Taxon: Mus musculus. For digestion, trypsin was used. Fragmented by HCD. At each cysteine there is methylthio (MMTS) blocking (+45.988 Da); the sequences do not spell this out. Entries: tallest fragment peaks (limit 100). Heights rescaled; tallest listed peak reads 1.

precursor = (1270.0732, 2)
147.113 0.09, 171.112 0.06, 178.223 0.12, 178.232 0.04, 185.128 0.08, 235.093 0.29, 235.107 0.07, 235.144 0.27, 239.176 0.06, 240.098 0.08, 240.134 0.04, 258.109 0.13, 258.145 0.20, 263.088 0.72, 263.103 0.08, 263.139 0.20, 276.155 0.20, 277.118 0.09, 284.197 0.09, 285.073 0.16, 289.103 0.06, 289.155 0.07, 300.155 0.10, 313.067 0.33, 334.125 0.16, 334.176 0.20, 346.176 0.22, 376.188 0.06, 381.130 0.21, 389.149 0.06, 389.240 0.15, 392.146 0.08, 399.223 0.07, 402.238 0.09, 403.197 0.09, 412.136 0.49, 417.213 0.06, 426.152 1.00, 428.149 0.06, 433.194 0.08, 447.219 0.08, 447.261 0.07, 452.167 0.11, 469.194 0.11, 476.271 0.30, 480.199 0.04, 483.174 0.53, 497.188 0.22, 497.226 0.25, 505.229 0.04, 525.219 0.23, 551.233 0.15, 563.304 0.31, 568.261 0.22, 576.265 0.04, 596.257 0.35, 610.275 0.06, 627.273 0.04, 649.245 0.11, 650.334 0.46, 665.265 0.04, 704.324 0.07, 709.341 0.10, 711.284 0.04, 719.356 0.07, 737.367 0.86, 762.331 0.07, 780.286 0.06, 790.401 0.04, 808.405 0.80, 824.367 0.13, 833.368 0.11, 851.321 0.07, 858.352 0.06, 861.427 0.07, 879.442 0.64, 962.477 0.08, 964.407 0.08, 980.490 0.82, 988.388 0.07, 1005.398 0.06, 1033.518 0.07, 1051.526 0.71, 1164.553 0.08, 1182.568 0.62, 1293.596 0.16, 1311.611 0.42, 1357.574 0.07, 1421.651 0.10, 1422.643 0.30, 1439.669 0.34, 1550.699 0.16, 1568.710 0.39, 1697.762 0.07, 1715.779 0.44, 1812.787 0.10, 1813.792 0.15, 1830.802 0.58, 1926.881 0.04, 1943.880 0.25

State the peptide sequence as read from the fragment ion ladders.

The precursor's neutral mass is 2538.132 Da, given m/z 1270.0732 and charge 2+.

y series | from C-terminus | start H2O + H+ (19.018):
y1 147.113: +128.095 = K
y2 276.155: +129.042 = E
y3 389.240: +113.085 = L/I
y4 476.271: +87.031 = S
y5 563.304: +87.033 = S
y6 650.334: +87.030 = S
y7 737.367: +87.033 = S
y8 808.405: +71.038 = A
y9 879.442: +71.037 = A
y10 980.490: +101.048 = T
y11 1051.526: +71.036 = A
y12 1182.568: +131.042 = M
y13 1311.611: +129.043 = E
y14 1439.669: +128.058 = Q
y15 1568.710: +129.041 = E
y16 1715.779: +147.069 = F
y17 1830.802: +115.023 = D
y18 1943.880: +113.078 = L/I
Difference between MH+ and the last y ion: 595.26 = residues not identified by this step

With a proton (1.007) as the starting point, the b ladder from the N-terminus reads:
b2 263.088: +262.081 = a gap consistent with C(+45.99) + L/I, or D + F, or D + M(+15.99), or M + M
b3 426.152: +163.064 = Y
b4 525.219: +99.067 = V
b5 596.257: +71.038 = A
b6 709.341: +113.084 = L/I
b7 824.367: +115.026 = D
b? 1357.574: +533.207 = residues not identified by this step

Reading, N- to C-terminus: {262.081}YVALDFEQEMATAASSSSLEK (unresolved stretches are given as masses). Each L may be isoleucine.

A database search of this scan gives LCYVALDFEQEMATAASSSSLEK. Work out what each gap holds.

- LC[Methylthio]: calculated 262.081, observed 262.081
Its calculated mass is 2538.133 Da, and the precursor gives 2538.132.

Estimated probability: 0.99
Peak annotations:
- 147.113: y1
- 276.155: y2
- 389.240: y3
- 476.271: y4
- 563.304: y5
- 650.334: y6
- 737.367: y7
- 808.405: y8
- 879.442: y9
- 980.490: y10
- 1051.526: y11
- 1182.568: y12
- 1311.611: y13
- 1439.669: y14
- 1568.710: y15
- 1715.779: y16
- 1830.802: y17
- 1943.880: y18
- 263.088: b2
- 426.152: b3
- 525.219: b4
- 596.257: b5
- 709.341: b6
- 824.367: b7
- 1357.574: b11
- 258.145: y2-18
- 719.356: y7-18
- 790.401: y8-18
- 861.427: y9-18
- 962.477: y10-18
- 1033.518: y11-18
- 1164.553: y12-18
- 1293.596: y13-18
- 1421.651: y14-18
- 1422.643: y14-17
- 1550.699: y15-18
- 1697.762: y16-18
- 1812.787: y17-18
- 1813.792: y17-17
- 235.093: a2
- 497.226: a4
- 568.261: a5
- 171.112: int(VA)
- 185.128: int(AL)
- 235.107: int(DF-28)
- 235.144: int(YV-28)
- 240.098: int(EQ-18)
- 258.109: int(EQ)
- 263.103: int(DF)
- 263.139: int(YV)
- 277.118: int(FE)
- 284.197: int(VAL)
- 285.073: int(CY-28)
- 300.155: int(ALD)
- 313.067: int(CY)
- 334.176: int(YVA)
- 376.188: int(LDF)
- 389.149: int(QEM)
- 392.146: int(DFE)
- 399.223: int(VALD)
- 412.136: int(CYV)
- 447.261: int(YVAL)
- 483.174: int(CYVA)
- 505.229: int(LDFE)